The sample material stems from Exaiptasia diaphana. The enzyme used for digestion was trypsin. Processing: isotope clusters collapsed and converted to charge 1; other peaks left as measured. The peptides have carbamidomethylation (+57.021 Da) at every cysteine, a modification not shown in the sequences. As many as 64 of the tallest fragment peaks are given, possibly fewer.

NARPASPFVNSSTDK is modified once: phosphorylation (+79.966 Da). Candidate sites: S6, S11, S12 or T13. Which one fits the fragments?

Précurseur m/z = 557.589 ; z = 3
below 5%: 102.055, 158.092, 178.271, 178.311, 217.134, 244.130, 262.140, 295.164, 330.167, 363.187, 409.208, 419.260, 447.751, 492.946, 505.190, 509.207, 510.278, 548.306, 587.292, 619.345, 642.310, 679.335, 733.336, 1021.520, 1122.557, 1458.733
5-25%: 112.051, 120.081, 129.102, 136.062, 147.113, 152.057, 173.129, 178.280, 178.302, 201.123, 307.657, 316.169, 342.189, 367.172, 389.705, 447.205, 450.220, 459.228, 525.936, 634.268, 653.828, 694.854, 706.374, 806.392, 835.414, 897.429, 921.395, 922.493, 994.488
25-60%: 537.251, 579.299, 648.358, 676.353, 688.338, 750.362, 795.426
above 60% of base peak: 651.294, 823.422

Localization to S6 is in line with y5 at 537.251, y6 at 651.294 and y7 at 750.362; localization to S11 is not. What is seen for y5 at 537.251, y6 at 651.294 and y7 at 750.362 fits S6 and does not fit S12. y5 at 537.251, y6 at 651.294 and y7 at 750.362 will fit S6 but will not fit T13. Modified at S6: NARPAS[+79.9663]PFVNSSTDK.

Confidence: very strong, 99%
Fragment ions: 651.294: y6, 823.422: b8-H3PO4, 750.362: y7, 676.353: b7-H3PO4, 579.299: b6-H3PO4, 537.251: y5, 921.395: b8, 897.429: y8, 634.268: y6-NH3, 342.189: b3, 129.102: y1-H2O, 450.220: y4, 147.113: y1, 120.081: immonium F, 367.172: y7-NH3²⁺, 994.488: y9, 922.493: b9-H3PO4, 733.336: y7-NH3, 1458.733: y14-H3PO4, 158.092: a2, 510.278: b5, 363.187: y3, 262.140: y2, 244.130: y2-H2O